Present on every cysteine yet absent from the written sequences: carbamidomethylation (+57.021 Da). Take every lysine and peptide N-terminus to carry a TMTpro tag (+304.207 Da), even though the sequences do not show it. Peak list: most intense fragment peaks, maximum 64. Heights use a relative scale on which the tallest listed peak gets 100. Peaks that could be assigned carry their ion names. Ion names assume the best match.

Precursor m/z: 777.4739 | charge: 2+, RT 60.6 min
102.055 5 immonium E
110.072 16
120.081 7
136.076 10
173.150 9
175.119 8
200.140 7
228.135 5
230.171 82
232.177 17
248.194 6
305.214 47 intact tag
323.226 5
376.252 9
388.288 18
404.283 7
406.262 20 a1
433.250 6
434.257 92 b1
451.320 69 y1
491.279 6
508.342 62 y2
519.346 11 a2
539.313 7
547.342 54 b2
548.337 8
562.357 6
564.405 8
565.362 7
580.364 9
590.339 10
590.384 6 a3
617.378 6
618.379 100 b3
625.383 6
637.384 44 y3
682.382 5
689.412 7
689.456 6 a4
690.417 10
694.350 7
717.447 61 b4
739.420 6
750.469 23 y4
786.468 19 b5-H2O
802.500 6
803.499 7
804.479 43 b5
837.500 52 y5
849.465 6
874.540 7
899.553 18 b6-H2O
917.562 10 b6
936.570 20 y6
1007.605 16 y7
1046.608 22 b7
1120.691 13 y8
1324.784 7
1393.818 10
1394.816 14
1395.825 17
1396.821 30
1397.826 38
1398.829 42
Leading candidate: ELAVSIEGK
Chance of being right: 99%
Close rivals: none found
Mods: only the fixed ones | Molecular formula: C57[13C]14H122N12[15N]4O21 | Explained intensity: 62% | Backbone bonds with an ion: 8 of 8 | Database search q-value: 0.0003 | Protein match: T-complex protein 1 subunit eta (CCT7, Q9SF16) | Order taken from the database: none

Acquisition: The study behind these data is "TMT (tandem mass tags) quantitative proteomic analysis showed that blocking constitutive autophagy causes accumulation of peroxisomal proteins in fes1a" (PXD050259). Material from Arabidopsis thaliana was analysed. Experimental condition: material: seedlings; medium: MS solid medium. The protease here was trypsin. Instrument: Q Exactive HF (fragmentation by HCD).